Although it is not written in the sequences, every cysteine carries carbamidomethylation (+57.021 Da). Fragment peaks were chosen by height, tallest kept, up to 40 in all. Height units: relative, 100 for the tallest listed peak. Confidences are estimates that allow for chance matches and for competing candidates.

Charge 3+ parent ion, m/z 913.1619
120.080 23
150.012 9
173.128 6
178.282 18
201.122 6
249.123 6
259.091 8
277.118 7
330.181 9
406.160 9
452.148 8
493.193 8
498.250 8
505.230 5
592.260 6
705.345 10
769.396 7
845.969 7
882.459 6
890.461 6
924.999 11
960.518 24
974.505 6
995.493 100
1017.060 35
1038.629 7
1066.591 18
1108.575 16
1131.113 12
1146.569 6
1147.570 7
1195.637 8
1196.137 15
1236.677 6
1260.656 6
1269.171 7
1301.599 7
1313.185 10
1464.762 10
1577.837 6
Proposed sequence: LSFEEVIASAILNNKIPEAQTFFR
Confidence: probable, 90%
Not ruled out: none close
PTMs: none
Elemental formula: C126H197N31O37
Mass error: +5.6 ppm
Explained intensity: 81%
Bond coverage: 14 of 23
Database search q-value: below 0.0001
Protein match: Spatacsin (SPG11, Q96JI7)
Location: 686-709
Ion assignments:
| m/z | ion |
|---|---|
| 120.08 | imm. F |
| 173.13 | a2 |
| 201.12 | b2 |
| 249.12 | int(TF) |
| 259.09 | int(EE) |
| 277.12 | int(FE) |
| 330.18 | b3-H2O |
| 406.16 | int(FEE) |
| 493.19 | int(SFEE) |
| 498.25 | y8(2+) |
| 505.23 | int(FEEV) |
| 705.35 | b6 |
| 769.40 | y6 |
| 845.97 | y14(2+) |
| 925.00 | y16(2+) |
| 960.52 | y17(2+) |
| 995.49 | y8 |
| 1017.06 | y18(2+) |
| 1066.59 | y19(2+) |
| 1108.58 | y9 |
| 1131.11 | y20(2+) |
| 1195.64 | y21(2+) |
| 1196.14 | y21(2+) M+1 |
| 1236.68 | y10 |
| 1260.66 | y22-NH3(2+) |
| 1269.17 | y22(2+) |
| 1464.76 | y12 |
| 1577.84 | y13 |

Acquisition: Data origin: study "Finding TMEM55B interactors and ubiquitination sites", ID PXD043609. Origin (species): Homo sapiens. Recorded for this sample: strain: U2OS; material: cells; genotype: overexpression of TMEM55B-GFP; extract: GFP immunoprecipitation, gel bands. Protease used: trypsin. The spectra come from Orbitrap Fusion Lumos, and fragmentation was by HCD.